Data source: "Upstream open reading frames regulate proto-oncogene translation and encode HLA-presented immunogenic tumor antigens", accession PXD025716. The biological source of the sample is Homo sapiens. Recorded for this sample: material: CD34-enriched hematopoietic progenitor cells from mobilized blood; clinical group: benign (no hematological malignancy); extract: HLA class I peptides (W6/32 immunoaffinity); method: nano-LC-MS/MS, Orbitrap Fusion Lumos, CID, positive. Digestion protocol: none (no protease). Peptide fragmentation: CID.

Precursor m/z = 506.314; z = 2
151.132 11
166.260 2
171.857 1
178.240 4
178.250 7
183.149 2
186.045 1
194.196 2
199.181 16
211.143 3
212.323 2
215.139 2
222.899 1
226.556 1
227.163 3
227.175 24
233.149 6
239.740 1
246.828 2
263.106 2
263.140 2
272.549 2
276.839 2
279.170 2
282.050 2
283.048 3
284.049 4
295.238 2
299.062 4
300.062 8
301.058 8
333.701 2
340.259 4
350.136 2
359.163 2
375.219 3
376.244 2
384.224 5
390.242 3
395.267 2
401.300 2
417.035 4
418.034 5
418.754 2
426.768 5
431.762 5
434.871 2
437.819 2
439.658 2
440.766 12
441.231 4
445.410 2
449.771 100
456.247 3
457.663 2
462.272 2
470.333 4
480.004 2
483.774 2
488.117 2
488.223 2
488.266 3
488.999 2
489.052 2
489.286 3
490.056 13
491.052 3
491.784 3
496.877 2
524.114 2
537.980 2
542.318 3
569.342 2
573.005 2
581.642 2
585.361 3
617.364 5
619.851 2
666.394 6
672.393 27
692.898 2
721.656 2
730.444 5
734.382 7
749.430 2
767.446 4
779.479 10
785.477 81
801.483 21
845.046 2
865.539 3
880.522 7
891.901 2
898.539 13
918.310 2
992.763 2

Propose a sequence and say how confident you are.
1. IPAIRDITL (prob. 99%)

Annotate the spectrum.
y2 at 233.149, y5 at 617.364, y6 at 730.444, y7 at 801.483, y8 at 898.539, y8^2+ at 449.771, b2 at 211.143, b4 at 395.267, b6 at 666.394, b6^2+ at 333.701, b7 at 779.479, b7^2+ at 390.242, b8 at 880.522, b8^2+ at 440.766, y2-H2O at 215.139, b8-H2O^2+ at 431.762, a2 at 183.149

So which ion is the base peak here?
mz=449.771; ion=y8^2+; description=the last 8 residues (PAIRDITL), charge 2+

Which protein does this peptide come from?
Probable E3 ubiquitin-protein ligase HECTD4 (HECTD4, Q9Y4D8), residues 2470 to 2478.